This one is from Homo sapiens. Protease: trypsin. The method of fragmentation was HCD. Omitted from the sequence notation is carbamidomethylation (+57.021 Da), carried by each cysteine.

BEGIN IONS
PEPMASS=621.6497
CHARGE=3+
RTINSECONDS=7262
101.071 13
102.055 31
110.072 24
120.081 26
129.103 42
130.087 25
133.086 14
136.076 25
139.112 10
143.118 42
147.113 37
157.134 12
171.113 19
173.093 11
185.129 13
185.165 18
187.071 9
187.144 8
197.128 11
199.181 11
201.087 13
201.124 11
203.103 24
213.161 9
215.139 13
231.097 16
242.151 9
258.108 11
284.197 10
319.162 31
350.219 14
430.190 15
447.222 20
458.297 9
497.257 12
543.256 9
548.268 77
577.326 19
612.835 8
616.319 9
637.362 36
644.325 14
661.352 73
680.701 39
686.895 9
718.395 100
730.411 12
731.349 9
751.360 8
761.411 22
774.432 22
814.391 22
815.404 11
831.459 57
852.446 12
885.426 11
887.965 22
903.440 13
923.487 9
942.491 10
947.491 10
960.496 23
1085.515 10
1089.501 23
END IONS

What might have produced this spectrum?
VIHM[Oxidation]FSTAEGLLTQGDK, firm, 99%

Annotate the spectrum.
147.113 (y1) | 319.162 (y3) | 447.222 (y4) | 548.268 (y5) | 661.352 (y6) | 774.432 (y7) | 831.459 (y8) | 960.496 (y9) | 213.161 (b2) | 350.219 (b3) | 497.257 (b4) | 644.325 (b5) | 731.349 (b6) | 903.440 (b8) | 1089.501 (b10) | 129.103 (y1-H2O) | 130.087 (y1-NH3) | 430.190 (y4-NH3) | 942.491 (y9-H2O) | 814.391 (b7-H2O) | 885.426 (b8-H2O) | 185.165 (a2) | 143.118 (int(GL-CO)) | 171.113 (int(GL)) | 173.093 (int(TA)) | 187.071 (int(EG)) | 187.144 (int(LT-CO)) | 197.128 (int(LT-H2O)) | 201.087 (int(AE)) | 215.139 (int(LT)) | 258.108 (int(AEG)) | 284.197 (int(GLL)) | 101.071 (immonium Q) | 102.055 (immonium E) | 110.072 (immonium H) | 120.081 (immonium F)